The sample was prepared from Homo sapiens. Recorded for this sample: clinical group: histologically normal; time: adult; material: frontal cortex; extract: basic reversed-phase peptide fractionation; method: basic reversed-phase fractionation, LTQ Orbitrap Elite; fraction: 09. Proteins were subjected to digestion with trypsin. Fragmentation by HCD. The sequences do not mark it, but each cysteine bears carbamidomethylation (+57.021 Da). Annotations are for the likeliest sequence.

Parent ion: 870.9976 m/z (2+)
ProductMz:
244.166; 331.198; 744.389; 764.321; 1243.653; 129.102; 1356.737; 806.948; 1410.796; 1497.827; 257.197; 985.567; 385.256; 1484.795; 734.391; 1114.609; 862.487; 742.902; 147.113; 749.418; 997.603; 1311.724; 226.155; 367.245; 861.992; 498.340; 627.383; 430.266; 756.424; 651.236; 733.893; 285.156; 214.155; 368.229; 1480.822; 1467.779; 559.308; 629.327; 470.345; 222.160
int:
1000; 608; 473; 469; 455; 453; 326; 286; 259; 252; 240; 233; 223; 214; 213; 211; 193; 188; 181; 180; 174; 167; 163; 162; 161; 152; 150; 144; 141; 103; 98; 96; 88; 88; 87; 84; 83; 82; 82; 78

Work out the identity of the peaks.
244.166 [y2] | 331.198 [y3] | 744.389 [y7] | 1243.653 [y11] | 129.102 [y1-H2O] | 1356.737 [y12] | 806.948 [y14^2] | 1410.796 [b12] | 1497.827 [b13] | 257.197 [b2] | 985.567 [y9] | 385.256 [b3] | 1484.795 [y13] | 734.391 [y13-NH3^2] | 1114.609 [y10] | 862.487 [precursor-NH3^2] | 742.902 [y13^2] | 147.113 [y1] | 749.418 [b13^2] | 997.603 [b8] | 1311.724 [b11] | 226.155 [y2-H2O] | 367.245 [b3-H2O] | 861.992 [precursor-H2O^2] | 498.340 [b4] | 627.383 [b5] | 430.266 [y4] | 756.424 [b6] | 733.893 [y13-H2O^2] | 368.229 [b3-NH3] | 1467.779 [y13-NH3] | 559.308 [y5] | 470.345 [a4]

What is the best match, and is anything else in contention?
KKQIEELKGQEVSPK
Reliability: 99%

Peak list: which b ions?
b2, b3, b4, b5, b6, b8, b11, b12 and b13.

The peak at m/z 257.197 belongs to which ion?
The signal at m/z 257.197 corresponds to b2, namely the first 2 residues (KK), charge 1+.

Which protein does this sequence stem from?
Ubiquitin carboxyl-terminal hydrolase isozyme L1 (UCHL1, P09936), residues 64 to 78.

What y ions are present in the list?
y1, y2, y3, y4, y5, y7, y9, y10, y11, y12, y13 and y14.